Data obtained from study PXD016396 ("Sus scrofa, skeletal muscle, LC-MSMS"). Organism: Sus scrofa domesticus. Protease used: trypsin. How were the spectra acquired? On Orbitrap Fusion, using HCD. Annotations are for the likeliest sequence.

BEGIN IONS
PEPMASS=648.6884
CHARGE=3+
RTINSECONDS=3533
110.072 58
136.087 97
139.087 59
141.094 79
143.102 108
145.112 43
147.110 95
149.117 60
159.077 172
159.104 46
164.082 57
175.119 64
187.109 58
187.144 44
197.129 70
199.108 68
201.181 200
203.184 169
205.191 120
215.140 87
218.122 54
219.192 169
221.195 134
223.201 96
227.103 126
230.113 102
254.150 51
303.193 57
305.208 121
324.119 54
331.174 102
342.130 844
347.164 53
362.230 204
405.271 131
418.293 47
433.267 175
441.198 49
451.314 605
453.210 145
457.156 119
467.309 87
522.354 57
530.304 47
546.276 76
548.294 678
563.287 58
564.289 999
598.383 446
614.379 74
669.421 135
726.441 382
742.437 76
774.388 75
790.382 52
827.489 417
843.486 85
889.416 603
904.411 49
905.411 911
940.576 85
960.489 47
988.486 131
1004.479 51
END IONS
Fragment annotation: 451.314 [y1 +K(itraq8)], 598.383 [y2 +F], 669.421 [y3 +A], 726.441 [y4 +G], 827.489 [y5 +T], 940.576 [y6 +I], 362.230 [b1 +(itraq8)-G], 433.267 [b2 +A], 548.294 [b3 +D], 790.382 [b5 +P(ox)E], 905.411 [b6 +D], 1004.479 [b7 +V], 405.271 [a2], 230.113 [int. TGA], 305.208 [intact tag]
Candidate peptides: {"(itraq8)-GADP(ox)EDVITGAFK(itraq8)": "fair"}
Observed mass: 1943.043 Da